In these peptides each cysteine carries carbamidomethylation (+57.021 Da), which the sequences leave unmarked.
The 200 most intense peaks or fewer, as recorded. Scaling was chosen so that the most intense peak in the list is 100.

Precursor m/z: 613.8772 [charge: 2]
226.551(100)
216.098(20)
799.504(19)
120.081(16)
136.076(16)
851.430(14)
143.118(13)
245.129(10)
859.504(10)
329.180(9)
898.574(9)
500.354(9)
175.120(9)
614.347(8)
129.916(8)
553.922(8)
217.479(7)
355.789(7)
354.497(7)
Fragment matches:
175.120	y_1
500.354	y_4
799.504	y_7
898.574	y_8
216.098	b_3
329.180	b_4
Call: SAGLVLADVLIR (0.90)
Chemical formula: C55H99N15O16
Matched intensity: 25%
Bonds covered: 5 of 11
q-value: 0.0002
Measured neutral mass: 1225.740 Da
Order taken from the database: S1-G3, L6-D8, V9-I11

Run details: Sample organism: Fomitopsis pinicola. Enzyme used for proteolysis: trypsin. Data were collected on Orbitrap Exploris 480.